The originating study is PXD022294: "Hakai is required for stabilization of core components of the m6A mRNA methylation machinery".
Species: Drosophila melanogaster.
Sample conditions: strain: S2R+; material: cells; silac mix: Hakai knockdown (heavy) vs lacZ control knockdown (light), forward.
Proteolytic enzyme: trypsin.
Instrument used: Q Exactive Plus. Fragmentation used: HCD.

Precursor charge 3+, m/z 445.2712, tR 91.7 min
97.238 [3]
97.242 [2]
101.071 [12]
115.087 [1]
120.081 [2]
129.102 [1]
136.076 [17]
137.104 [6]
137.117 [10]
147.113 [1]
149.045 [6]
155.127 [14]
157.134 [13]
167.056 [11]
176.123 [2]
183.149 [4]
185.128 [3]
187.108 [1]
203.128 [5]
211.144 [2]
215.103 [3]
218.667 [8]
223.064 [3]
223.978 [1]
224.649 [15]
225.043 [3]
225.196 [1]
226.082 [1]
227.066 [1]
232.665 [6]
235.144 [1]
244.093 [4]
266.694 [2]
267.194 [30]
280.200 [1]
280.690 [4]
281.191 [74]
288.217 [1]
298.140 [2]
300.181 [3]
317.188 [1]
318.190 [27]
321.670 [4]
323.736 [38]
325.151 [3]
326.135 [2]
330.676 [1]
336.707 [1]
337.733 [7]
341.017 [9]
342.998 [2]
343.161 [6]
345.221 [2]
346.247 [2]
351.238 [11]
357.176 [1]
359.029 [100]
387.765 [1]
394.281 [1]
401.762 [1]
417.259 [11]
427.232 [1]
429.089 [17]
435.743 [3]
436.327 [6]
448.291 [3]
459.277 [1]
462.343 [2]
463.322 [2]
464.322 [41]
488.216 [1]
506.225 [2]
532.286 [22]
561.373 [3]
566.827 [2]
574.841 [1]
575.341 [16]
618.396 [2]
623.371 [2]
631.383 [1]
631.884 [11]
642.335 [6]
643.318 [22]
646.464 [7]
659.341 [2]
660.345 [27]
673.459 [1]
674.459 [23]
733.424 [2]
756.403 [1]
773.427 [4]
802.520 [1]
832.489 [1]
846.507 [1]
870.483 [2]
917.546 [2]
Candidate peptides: {"ALR(+10)LPLQDVYK(+8)": 0.99}
Modified residues: a heavy SILAC label on R3 and a heavy SILAC label on K11
Molecular formula: C49[13C]12H102N10[15N]6O16
Monoisotopic mass: 1332.7884 Da
Error: +2.5 ppm
Share of listed intensity explained: 59%
Bonds covered: 10 of 10
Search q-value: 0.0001
Taxon: Drosophila melanogaster
Precursor neutral mass: 1332.792 Da
Stretches of unproven order: none
Peak annotations:
* 101.07 = imm. Q
* 136.08 = imm. Y
* 137.12 = y(1)-H2O
* 155.13 = y(1)
* 157.13 = a(2)
* 176.12 = b(3)++
* 183.15 = int LP-CO
* 185.13 = b(2)
* 187.11 = int DV-CO
* 211.14 = int LP
* 215.10 = int DV
* 232.67 = b(4)++
* 244.09 = int QD
* 280.20 = int LR(+10)
* 281.19 = b(5)++
* 300.18 = y(2)-H2O
* 318.19 = y(2)
* 321.67 = y(5)-H2O++
* 330.68 = y(5)++
* 337.73 = b(6)++
* 343.16 = int QDV
* 351.24 = b(3)
* 357.18 = int LQD
* 401.76 = b(7)++
* 417.26 = y(3)
* 427.23 = y(7)-NH3++
* 435.74 = y(7)++
* 436.33 = a(4)
* 459.28 = b(8)++
* 464.32 = b(4)
* 506.23 = int QDVY
* 532.29 = y(4)
* 561.37 = b(5)
* 566.83 = y(9)-NH3++
* 575.34 = y(9)++
* 623.37 = y(10)-NH3++
* 631.88 = y(10)++
* 642.34 = y(5)-H2O
* 643.32 = y(5)-NH3
* 646.46 = a(6)
* 660.35 = y(5)
* 674.46 = b(6)
* 756.40 = y(6)-NH3
* 773.43 = y(6)
* 802.52 = b(7)
* 870.48 = y(7)
* 917.55 = b(8)